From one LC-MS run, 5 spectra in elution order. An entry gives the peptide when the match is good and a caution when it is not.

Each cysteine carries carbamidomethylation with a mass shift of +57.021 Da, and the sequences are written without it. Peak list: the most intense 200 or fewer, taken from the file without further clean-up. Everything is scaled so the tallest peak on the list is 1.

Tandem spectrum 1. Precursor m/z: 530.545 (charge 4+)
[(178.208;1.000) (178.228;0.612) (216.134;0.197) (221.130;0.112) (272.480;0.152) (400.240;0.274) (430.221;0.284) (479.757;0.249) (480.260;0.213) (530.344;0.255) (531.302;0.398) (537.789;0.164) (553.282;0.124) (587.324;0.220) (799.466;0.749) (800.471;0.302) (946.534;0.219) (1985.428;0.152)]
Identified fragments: 216.13 [b2], 400.24 [y6^2], 537.79 [b9^2], 587.32 [b10^2], 799.47 [y6], 800.47 [y6 iso1], 946.53 [y7]
Ranking:
#1 SKPGRPHQWVFPK[+114.0429]DVVK, high
Share of listed intensity explained: 37% | Bond coverage: 4 of 16 | Cleavage: one end was not made by the enzyme

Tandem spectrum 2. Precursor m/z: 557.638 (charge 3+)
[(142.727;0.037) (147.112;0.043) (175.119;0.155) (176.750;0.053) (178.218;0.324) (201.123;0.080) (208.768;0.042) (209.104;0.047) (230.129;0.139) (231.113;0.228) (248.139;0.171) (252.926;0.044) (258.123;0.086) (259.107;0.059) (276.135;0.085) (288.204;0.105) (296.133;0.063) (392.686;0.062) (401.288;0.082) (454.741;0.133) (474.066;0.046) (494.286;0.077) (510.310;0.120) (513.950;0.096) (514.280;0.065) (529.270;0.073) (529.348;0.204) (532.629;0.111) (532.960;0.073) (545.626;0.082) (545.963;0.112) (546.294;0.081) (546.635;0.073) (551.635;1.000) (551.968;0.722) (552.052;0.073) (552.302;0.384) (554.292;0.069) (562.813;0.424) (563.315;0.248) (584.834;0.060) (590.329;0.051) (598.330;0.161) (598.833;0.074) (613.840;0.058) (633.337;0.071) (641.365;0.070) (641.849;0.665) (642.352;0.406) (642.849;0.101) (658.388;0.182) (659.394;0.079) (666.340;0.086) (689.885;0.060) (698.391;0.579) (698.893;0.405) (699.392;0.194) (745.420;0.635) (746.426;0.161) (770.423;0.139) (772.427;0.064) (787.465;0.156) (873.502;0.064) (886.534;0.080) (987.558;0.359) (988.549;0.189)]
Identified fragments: 175.12 [y1], 201.12 [int. LS], 209.10 [int. AH], 248.14 [a2], 258.12 [b2-H2O], 259.11 [b2-NH3], 276.14 [b2], 288.20 [y2], 296.13 [int. SAH], 401.29 [y3], 454.74 [b7-H2O^2], 494.29 [y7^2], 529.35 [y4], 551.64 [p-H2O^3], 551.97 [p-H2O^3 iso1], 552.30 [p-H2O^3 iso2], 562.81 [y8^2], 563.32 [y8^2 iso1], 598.33 [y9^2], 598.83 [y9^2 iso1], 633.34 [y10-NH3^2], 641.37 [y5-NH3], 641.85 [y10^2], 642.35 [y10^2 iso1], 642.85 [y10^2 iso2], 658.39 [y5], 659.39 [y5 iso1], 666.34 [b6-H2O], 698.39 [y11^2], 698.89 [y11^2 iso1], 699.39 [y11^2 iso2], 745.42 [y6], 746.43 [y6 iso1], 987.56 [y7]
Ranking:
#1 QFLSAHK[+114.0429]SEQLLR, very high
Share of listed intensity explained: 74% | Bond coverage: 11 of 12 | Cleavage: one end was not made by the enzyme

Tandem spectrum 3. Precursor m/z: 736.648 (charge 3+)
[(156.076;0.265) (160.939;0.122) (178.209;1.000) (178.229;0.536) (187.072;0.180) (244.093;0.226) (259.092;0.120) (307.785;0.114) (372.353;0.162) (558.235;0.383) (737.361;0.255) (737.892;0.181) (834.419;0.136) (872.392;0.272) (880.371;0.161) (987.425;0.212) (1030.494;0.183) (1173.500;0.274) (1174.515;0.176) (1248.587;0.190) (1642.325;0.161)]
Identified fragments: 156.08 [y1], 244.09 [b3], 558.24 [y4], 872.39 [y7], 987.43 [y8], 1173.50 [y9]
Ranking:
#1 GGEEFGESK[+114.0429]WDSNICELH, high
Share of listed intensity explained: 31% | Bond coverage: 6 of 17 | Cleavage: one end was not made by the enzyme

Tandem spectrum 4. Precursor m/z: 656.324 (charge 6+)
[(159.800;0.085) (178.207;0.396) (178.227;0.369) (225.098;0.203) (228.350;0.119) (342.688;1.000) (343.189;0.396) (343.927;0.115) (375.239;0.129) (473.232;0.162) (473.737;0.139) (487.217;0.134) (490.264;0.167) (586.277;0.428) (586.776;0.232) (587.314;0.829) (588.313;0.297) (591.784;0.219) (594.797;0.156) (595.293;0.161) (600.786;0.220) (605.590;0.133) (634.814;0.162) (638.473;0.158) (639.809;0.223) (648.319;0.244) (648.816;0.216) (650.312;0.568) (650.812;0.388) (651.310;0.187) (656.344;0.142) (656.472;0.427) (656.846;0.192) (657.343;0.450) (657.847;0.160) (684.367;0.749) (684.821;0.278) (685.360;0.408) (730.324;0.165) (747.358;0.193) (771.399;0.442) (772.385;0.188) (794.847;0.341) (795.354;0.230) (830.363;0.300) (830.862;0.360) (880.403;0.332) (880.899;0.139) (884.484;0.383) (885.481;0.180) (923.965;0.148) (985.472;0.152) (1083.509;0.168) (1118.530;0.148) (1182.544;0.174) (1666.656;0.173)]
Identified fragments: 225.10 [b2], 342.69 [y6^2], 343.19 [y6^2 iso1], 375.24 [y3], 473.23 [b9^2], 473.74 [b9^2 iso1], 487.22 [b13^3], 490.26 [y4], 586.28 [b11^2], 586.78 [b11^2 iso1], 587.31 [y5], 588.31 [y5 iso1], 650.31 [b12^2], 650.81 [b12^2 iso1], 651.31 [b12^2 iso2], 684.37 [y6], 730.32 [b13^2], 747.36 [b7], 771.40 [y7], 794.85 [b14^2], 795.35 [b14^2 iso1], 830.36 [b15^2], 830.86 [b15^2 iso1], 884.48 [y8], 885.48 [y8 iso1]
Ranking:
#1 SHNASLHPTPEQCEAVSK[+114.0429]FIGECK[+114.0429]ILSPPDISR, very low

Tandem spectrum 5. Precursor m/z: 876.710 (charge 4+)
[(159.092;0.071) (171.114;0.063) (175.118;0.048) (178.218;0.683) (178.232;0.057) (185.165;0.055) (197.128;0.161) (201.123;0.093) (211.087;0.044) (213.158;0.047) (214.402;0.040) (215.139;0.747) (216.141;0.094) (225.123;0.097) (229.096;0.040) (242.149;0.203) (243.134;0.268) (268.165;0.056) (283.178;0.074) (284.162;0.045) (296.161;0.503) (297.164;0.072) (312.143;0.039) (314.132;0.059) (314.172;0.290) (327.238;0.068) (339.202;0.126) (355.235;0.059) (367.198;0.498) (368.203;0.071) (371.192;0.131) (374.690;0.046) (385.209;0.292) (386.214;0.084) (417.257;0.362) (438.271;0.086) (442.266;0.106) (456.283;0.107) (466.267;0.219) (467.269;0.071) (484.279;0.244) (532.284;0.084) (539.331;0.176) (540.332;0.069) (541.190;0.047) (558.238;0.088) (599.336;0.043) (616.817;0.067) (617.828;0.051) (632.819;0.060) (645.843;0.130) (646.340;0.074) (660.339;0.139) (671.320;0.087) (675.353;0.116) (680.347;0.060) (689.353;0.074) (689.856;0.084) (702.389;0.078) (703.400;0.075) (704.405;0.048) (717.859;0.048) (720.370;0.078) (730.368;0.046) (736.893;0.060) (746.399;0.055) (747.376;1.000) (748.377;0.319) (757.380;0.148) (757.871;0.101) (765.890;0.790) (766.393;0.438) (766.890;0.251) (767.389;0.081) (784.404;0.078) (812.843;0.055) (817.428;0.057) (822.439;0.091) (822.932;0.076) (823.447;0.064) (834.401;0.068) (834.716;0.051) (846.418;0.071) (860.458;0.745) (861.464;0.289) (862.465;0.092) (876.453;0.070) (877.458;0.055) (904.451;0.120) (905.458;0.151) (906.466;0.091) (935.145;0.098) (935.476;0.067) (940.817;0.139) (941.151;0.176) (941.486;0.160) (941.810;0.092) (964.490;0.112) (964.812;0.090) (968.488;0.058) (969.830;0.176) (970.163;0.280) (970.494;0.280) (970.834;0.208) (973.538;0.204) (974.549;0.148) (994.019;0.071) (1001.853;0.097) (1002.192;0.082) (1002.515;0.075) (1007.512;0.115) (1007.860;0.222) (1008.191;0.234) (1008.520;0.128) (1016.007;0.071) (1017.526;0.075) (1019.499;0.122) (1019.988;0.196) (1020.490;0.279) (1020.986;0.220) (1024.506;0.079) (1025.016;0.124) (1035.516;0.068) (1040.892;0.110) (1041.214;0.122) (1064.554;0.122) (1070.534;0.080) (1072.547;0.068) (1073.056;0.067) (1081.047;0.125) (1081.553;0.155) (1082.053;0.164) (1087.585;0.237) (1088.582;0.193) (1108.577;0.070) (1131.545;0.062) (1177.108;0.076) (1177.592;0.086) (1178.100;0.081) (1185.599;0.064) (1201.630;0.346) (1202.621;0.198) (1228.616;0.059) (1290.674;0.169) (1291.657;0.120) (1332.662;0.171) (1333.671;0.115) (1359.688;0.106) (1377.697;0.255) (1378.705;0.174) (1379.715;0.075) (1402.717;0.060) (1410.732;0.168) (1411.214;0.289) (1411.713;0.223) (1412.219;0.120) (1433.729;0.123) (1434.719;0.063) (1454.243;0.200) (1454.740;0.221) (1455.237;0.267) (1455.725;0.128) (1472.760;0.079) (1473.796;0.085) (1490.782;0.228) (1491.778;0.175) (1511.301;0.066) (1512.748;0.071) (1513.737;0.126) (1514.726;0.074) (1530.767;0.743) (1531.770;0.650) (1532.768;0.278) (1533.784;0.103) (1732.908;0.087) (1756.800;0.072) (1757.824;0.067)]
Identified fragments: 171.11 [int. AV], 175.12 [y1], 185.17 [int. VI-CO], 201.12 [int. IS], 213.16 [int. VI], 215.14 [a2], 216.14 [a2 iso1], 225.12 [b2-H2O], 242.15 [int. AAV], 243.13 [b2], 296.16 [b3-H2O], 297.16 [b3-H2O iso1], 314.13 [int. SPE], 314.17 [b3], 355.24 [int. IAAV], 367.20 [b4-H2O], 368.20 [b4-H2O iso1], 385.21 [b4], 386.21 [b4 iso1], 417.26 [y2], 442.27 [int. LISQ], 456.28 [a5], 466.27 [b5-H2O], 467.27 [b5-H2O iso1], 484.28 [b5], 532.28 [y3], 558.24 [int. PTMNN], 660.34 [y4], 671.32 [int. PTMNNL], 747.38 [y5], 748.38 [y5 iso1], 757.38 [y12-NH3^2], 765.89 [y12^2], 766.39 [y12^2 iso1], 766.89 [y12^2 iso2], 767.39 [y12^2 iso3], 822.44 [y13^2], 860.46 [y6], 861.46 [y6 iso1], 862.47 [y6 iso2], 940.82 [y22^3], 941.15 [y22^3 iso1], 941.49 [y22^3 iso2], 969.83 [y23^3], 970.16 [y23^3 iso1], 970.49 [y23^3 iso2], 970.83 [y23^3 iso3], 973.54 [y7], 974.55 [y7 iso1], 994.02 [y15^2], 1007.51 [y24^3], 1087.59 [y8], 1088.58 [y8 iso1], 1201.63 [y9], 1332.66 [y10], 1333.67 [y10 iso1], 1410.73 [y22^2], 1433.73 [y11], 1454.24 [y23^2], 1454.74 [y23^2 iso1], 1455.24 [y23^2 iso2], 1512.75 [y12-H2O], 1513.74 [y12-NH3], 1530.77 [y12], 1531.77 [y12 iso1], 1532.77 [y12 iso2]
Ranking:
#1 EIAAVISPELEHLDK[+114.0429]TLPTMNNLISQDK[+114.0429]R, high
Share of listed intensity explained: 57% | Bond coverage: 20 of 28

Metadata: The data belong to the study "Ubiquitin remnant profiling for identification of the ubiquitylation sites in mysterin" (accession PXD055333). The material is from Homo sapiens. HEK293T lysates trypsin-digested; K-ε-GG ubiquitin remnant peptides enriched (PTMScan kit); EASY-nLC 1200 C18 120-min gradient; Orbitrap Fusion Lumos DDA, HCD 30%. Cleaved with trypsin. Spectra from Orbitrap Fusion Lumos, fragmentation method HCD.